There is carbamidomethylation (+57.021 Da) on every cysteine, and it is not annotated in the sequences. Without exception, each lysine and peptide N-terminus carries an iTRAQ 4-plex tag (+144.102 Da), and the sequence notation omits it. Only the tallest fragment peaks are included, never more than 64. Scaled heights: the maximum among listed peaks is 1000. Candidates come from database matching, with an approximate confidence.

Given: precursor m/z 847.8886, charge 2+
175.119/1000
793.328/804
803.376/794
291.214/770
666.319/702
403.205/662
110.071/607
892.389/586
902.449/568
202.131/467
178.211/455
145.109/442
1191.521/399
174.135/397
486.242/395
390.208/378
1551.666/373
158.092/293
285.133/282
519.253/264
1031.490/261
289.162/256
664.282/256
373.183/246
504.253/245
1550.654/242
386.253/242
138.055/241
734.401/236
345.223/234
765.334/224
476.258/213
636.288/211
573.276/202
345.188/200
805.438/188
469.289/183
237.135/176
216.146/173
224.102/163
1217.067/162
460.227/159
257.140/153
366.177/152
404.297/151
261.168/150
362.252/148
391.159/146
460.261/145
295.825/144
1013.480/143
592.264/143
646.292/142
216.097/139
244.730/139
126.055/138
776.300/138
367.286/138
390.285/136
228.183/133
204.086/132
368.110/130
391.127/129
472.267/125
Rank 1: GSNTCEVHFENTR
Assignment confidence: near certain, 99%
Other possibilities: nothing close
PTMs: only the fixed ones; Chemical formula: C66[13C]3H107N22[15N]O25S; Theoretical neutral mass: 1693.7600 Da; Bonds covered: 11 of 12; Organism: Mus musculus; Measured neutral mass: 1693.763 Da; Stretches of unproven order: N11-T12
Identified fragments: y1 +R 175.12; y3 +NT 390.21; y4 +E 519.25; y5 +F 666.32; y6 +H 803.38; y7 +V 902.45; y8 +E 1031.49; y9 +C 1191.52; b1 +G 202.13; b2 +S 289.16; b3 +N 403.21; b4 +T 504.25; b5 +C 664.28; b6 +E 793.33; b7 +V 892.39; y1-NH3 158.09; y3-NH3 373.18; y8-H2O 1013.48; b4-H2O 486.24; b6-NH3 776.30; a1 174.14; a2 261.17; a4 476.26; a5 636.29; a6 765.33; int NT 216.10; int VH 237.14; int HF-CO 257.14; int HF 285.13; int EVH 366.18; int TCE 391.13; int FEN 391.16; immonium H 110.07; tag ion 145.11

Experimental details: The sample analysed here came from Mus musculus. Conditions of this sample: material: sperm; itraq mix: Cmtm4 knockout and wild type. Digested with trypsin. MS/MS acquired on Q Exactive.